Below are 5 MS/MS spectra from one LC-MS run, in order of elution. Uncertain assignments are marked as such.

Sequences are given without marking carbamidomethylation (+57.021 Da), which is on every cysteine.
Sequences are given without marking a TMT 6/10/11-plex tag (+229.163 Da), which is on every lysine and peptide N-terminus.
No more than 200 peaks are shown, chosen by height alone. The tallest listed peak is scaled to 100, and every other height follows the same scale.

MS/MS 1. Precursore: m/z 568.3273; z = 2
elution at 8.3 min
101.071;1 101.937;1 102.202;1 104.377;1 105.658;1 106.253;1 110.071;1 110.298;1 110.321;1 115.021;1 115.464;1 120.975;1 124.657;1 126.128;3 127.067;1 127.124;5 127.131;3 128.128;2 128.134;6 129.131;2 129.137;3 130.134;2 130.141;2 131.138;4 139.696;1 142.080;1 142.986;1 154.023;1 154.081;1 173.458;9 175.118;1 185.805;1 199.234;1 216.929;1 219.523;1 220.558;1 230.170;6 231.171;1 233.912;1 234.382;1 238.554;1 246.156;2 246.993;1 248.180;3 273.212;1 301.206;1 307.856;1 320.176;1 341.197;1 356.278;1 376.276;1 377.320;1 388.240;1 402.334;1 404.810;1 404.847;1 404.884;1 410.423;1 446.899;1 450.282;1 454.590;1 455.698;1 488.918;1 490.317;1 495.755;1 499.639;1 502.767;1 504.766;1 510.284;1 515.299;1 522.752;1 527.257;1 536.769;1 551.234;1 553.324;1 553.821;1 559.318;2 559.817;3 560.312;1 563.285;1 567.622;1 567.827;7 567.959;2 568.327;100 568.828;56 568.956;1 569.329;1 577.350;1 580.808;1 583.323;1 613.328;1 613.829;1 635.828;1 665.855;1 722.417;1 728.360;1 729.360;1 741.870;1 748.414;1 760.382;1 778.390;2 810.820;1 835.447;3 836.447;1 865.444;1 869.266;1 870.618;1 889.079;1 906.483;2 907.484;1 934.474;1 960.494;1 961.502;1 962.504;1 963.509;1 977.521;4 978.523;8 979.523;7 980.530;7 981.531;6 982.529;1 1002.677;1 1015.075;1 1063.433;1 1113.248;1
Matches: {"ASGNSNK": "toss-up"}
Annotation: 126.128 reporter, 127.124 reporter, 127.131 reporter, 128.128 reporter, 128.134 reporter, 129.131 reporter, 129.137 reporter, 130.134 reporter, 130.141 reporter, 131.138 reporter, 230.170 intact tag, 231.171 intact tag isotope, 273.212 a1, 301.206 b1, 376.276 y1, 388.240 b2, 490.317 y2, 559.318 precursor-18^2+, 559.817 precursor-17^2+, 568.327 precursor^2+, 568.828 precursor^2+ isotope, 569.329 precursor^2+ 2nd isotope, 577.350 y3, 748.414 y5, 760.382 b6, 835.447 y6, 836.447 y6 isotope

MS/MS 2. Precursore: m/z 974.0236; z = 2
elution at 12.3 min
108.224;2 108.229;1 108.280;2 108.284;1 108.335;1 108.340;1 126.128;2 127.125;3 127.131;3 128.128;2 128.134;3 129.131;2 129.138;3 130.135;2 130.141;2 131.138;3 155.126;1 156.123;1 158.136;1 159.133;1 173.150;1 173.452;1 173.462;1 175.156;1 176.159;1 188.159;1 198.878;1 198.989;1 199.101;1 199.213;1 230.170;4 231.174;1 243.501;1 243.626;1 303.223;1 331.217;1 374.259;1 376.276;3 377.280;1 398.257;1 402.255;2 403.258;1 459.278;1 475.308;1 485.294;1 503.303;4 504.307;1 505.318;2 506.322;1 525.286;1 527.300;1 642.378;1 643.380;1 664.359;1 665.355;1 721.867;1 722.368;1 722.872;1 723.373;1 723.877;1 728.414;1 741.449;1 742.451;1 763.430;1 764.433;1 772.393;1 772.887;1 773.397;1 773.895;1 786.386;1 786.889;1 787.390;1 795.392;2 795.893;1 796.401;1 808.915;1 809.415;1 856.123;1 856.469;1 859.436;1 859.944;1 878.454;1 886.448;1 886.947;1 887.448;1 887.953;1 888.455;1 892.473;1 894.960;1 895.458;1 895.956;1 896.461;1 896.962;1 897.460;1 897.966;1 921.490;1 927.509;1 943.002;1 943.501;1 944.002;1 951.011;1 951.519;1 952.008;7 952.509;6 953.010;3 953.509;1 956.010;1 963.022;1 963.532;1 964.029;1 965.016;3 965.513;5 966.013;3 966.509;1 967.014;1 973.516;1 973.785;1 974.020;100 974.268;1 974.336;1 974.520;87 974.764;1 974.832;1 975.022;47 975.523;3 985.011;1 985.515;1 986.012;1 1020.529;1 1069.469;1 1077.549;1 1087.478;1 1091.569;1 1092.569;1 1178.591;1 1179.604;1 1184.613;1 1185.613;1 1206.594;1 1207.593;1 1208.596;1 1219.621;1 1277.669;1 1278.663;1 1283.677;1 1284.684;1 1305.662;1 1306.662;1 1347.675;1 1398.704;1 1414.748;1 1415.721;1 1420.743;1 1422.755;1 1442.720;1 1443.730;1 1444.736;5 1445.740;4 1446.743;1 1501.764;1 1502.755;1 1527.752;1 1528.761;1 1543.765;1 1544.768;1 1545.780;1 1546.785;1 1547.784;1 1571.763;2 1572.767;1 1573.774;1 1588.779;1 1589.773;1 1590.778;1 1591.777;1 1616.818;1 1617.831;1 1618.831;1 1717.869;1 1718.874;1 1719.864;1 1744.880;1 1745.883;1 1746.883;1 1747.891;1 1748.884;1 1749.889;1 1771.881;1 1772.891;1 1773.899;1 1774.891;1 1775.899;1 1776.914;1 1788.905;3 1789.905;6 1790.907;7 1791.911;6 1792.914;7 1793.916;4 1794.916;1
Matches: no reliable match

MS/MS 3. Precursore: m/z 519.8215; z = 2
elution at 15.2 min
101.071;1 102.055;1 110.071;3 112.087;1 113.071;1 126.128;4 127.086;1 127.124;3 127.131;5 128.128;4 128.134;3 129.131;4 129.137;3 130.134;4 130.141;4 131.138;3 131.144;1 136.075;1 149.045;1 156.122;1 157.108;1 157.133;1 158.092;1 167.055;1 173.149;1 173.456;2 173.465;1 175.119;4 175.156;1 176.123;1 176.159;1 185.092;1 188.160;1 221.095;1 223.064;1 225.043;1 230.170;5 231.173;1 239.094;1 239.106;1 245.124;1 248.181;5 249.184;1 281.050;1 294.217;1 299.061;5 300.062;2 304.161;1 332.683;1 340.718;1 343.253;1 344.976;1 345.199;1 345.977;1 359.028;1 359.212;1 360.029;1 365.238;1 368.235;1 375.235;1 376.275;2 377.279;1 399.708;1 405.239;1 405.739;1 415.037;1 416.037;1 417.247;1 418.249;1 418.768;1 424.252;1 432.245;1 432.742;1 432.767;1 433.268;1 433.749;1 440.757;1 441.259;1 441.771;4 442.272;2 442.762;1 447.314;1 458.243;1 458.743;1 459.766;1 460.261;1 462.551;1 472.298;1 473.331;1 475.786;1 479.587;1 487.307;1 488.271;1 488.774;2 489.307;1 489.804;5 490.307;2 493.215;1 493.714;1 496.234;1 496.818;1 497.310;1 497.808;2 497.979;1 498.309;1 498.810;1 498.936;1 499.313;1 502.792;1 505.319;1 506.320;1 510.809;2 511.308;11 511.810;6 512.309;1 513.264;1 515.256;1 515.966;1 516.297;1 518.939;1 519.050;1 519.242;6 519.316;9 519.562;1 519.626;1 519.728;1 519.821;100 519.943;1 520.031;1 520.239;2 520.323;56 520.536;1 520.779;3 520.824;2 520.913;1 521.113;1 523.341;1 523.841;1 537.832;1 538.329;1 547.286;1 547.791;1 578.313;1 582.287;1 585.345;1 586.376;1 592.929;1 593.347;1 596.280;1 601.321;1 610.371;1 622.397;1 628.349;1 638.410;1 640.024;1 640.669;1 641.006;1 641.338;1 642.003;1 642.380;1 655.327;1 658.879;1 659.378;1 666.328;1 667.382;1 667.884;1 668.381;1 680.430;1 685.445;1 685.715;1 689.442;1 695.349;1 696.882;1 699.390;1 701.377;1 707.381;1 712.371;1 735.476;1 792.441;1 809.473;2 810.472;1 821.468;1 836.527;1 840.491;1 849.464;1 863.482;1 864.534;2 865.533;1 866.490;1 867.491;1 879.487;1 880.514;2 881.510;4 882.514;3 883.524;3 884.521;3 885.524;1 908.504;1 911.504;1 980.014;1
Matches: none found

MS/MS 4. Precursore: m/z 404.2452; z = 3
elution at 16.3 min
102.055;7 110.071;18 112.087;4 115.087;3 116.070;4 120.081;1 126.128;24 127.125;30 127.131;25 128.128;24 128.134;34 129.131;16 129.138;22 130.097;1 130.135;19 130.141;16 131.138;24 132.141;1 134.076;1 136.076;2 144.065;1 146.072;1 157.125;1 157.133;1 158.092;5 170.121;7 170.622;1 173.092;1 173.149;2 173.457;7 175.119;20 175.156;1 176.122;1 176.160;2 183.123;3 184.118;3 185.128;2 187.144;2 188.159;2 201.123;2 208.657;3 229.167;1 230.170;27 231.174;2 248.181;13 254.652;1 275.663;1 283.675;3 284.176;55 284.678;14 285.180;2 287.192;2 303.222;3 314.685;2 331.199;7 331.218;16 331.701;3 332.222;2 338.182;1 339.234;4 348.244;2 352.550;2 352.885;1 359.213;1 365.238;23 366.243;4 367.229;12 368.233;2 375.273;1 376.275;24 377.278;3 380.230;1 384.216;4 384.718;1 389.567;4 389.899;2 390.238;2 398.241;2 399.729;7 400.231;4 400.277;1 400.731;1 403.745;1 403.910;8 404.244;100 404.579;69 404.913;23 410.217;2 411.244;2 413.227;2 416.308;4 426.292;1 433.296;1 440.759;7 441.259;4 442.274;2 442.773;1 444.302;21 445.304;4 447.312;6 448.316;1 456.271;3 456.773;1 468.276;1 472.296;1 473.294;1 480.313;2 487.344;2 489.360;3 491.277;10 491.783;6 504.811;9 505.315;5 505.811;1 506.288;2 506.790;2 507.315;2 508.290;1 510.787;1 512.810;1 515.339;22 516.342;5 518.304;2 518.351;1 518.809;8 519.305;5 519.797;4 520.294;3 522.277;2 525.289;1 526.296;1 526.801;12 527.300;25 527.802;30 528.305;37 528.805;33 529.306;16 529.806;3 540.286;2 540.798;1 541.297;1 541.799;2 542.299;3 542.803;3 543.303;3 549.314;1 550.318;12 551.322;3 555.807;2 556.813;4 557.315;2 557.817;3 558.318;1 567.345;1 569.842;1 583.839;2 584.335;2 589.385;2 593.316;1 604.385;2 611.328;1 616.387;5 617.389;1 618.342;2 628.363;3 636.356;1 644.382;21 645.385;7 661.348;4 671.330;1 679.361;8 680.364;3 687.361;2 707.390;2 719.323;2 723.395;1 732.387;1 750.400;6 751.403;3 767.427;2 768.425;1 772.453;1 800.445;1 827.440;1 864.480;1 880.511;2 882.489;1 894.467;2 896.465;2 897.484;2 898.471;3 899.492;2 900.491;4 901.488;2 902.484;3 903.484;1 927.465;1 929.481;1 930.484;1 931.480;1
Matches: {"SIHEALRR": "long shot"}
Annotation: 102.055 imm E, 110.071 imm H, 112.087 imm R-17, 126.128 reporter, 127.125 reporter, 127.131 reporter, 128.128 reporter, 128.134 reporter, 129.131 reporter, 129.138 reporter, 130.135 reporter, 130.141 reporter, 131.138 reporter, 132.141 reporter isotope, 158.092 y1-17, 175.119 y1, 176.122 y1 isotope, 230.170 intact tag, 231.174 intact tag isotope, 284.176 b3^2+, 284.678 b3^2+ isotope, 285.180 b3^2+ 2nd isotope, 331.218 y2, 332.222 y2 isotope, 384.216 b5^2+, 384.718 b5^2+ isotope, 398.241 precursor-18^3+, 404.244 precursor^3+, 404.579 precursor^3+ isotope, 404.913 precursor^3+ 2nd isotope, 426.292 y3-18, 440.759 b6^2+, 441.259 b6^2+ isotope, 444.302 y3, 445.304 y3 isotope, 515.339 y4, 516.342 y4 isotope, 518.809 b7^2+, 567.345 b3, 644.382 y5, 645.385 y5 isotope, 767.427 b5, 768.425 b5 isotope, 880.511 b6

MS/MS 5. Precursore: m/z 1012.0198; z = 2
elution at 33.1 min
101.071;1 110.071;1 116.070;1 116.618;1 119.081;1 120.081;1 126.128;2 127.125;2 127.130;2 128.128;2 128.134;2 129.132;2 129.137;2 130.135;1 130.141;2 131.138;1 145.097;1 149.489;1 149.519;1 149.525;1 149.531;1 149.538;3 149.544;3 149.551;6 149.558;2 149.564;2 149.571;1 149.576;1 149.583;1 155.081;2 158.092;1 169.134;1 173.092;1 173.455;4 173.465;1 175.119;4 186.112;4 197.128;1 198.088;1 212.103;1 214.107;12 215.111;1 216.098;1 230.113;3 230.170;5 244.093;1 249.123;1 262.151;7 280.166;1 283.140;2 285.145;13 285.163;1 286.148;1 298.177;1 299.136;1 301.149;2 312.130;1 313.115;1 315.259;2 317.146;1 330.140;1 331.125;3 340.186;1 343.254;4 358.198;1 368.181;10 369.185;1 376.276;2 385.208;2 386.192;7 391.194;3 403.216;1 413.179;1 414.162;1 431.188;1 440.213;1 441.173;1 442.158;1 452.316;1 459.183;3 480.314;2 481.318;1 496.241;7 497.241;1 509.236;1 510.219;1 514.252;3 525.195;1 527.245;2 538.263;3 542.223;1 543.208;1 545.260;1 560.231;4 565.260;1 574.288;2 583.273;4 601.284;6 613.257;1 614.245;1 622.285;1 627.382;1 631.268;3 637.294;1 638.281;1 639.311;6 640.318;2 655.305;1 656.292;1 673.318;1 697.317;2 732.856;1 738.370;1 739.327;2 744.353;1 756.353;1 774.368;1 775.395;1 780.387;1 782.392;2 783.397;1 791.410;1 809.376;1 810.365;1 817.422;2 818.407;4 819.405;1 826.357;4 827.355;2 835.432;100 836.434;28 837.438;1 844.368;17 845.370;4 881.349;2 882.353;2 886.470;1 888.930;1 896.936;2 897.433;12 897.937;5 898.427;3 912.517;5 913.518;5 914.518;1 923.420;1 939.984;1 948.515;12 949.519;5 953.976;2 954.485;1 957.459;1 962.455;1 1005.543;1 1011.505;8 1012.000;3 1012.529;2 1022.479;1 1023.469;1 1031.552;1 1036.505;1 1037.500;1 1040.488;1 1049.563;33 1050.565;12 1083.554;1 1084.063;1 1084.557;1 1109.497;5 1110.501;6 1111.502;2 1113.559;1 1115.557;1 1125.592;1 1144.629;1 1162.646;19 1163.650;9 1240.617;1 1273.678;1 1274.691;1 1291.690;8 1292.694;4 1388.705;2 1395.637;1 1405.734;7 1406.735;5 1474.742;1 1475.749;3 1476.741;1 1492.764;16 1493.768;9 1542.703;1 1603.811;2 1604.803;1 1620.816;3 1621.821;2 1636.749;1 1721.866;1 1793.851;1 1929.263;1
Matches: none found

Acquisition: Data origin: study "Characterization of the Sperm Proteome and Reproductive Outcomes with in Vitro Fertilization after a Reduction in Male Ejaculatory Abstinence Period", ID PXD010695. Sample: Homo sapiens. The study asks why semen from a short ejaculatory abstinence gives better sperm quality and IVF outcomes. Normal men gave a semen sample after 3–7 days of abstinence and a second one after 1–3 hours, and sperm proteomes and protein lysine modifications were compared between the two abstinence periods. Recorded for this sample: material: sperm from semen; clinical group: normal. The proteins had been digested by trypsin. The peptide ions were fragmented by HCD; the mass spectrometer was Orbitrap Fusion.